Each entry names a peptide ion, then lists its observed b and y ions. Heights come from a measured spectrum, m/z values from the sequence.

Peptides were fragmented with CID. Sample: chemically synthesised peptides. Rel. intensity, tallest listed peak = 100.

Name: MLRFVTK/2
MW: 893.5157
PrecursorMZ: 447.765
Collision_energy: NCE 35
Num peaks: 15
147.113 24 y1
245.132 5 b2
248.160 29 y2
324.189 2 b5^2+
325.703 3 y5^2+
347.229 5 y3
374.712 9 b6^2+
382.245 16 y6^2+
401.233 13 b3
494.297 8 y4
548.301 10 b4
647.370 97 b5
650.398 24 y5
748.417 100 b6
763.482 14 y6

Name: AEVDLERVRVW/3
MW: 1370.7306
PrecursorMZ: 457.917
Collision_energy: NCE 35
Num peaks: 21
201.087 10 b2
205.097 1 y1
280.171 1 y4^2+
300.155 1 b3
304.166 1 y2
358.222 1 y5^2+
407.209 1 b7^2+
415.182 1 b4
422.743 1 y6^2+
479.285 3 y7^2+
528.266 1 b5
534.793 1 b9^2+
536.799 9 y8^2+
559.335 1 y4
584.328 1 b10^2+
586.333 100 y9^2+
650.854 5 y10^2+
657.309 1 b6
715.436 1 y5
813.410 1 b7
957.563 1 y7

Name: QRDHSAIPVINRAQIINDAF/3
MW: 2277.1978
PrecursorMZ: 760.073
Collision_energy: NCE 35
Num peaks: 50
237.123 1 y2
269.130 1 b4^2+
285.167 1 b2
312.646 1 b5^2+
348.165 3 b6^2+
352.150 1 y3
400.194 1 b3
404.707 15 b7^2+
453.233 3 b8^2+
466.193 7 y4
502.767 8 b9^2+
524.283 1 y9^2+
537.253 1 b4
559.309 7 b10^2+
579.277 14 y5
581.304 2 y10^2+
616.331 2 b11^2+
624.285 1 b5
637.846 3 y11^2+
687.380 3 y12^2+
692.361 10 y6
694.381 14 b12^2+
729.900 9 b13^2+
735.907 8 y13^2+
792.449 2 y14^2+
793.929 55 b14^2+
808.406 16 b7
820.420 4 y7
827.967 1 y15^2+
850.471 97 b15^2+
871.483 2 y16^2+
891.457 3 y8
905.459 1 b8
907.013 100 b16^2+
940.013 1 y17^2+
964.035 24 b17^2+
997.526 1 y18^2+
1004.527 1 b9
1021.548 26 b18^2+
1047.558 3 y9
1057.067 30 b19^2+
1075.577 1 y19^2+
1117.611 1 b10
1161.601 2 y10
1231.654 1 b11
1274.685 2 y11
1373.754 1 y12
1470.806 3 y13
1583.890 1 y14
1813.019 1 b16

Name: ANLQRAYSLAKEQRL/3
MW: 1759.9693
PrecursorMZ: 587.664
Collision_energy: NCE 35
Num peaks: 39
186.087 3 b2
208.634 1 y3^2+
273.156 1 y4^2+
288.203 2 y2
292.169 1 b5^2+
299.171 3 b3
327.688 1 b6^2+
337.203 14 y5^2+
372.722 16 y6^2+
409.219 1 b7^2+
416.262 47 y3
427.230 1 b4
429.264 8 y7^2+
452.735 5 b8^2+
472.780 13 y8^2+
509.277 4 b9^2+
544.796 9 b10^2+
545.304 87 y4
554.311 4 y9^2+
608.844 2 b11^2+
654.368 10 b6
667.881 6 y11^2+
673.365 100 b12^2+
673.399 100 y5
731.910 25 y12^2+
737.394 4 b13^2+
744.436 47 y6
788.452 36 y13^2+
815.445 2 b14^2+
817.432 13 b7
845.473 6 y14^2+
857.520 8 y7
904.464 20 b8
944.552 9 y8
1017.548 21 b9
1088.585 34 b10
1107.616 1 y9
1178.653 1 y10
1216.680 1 b11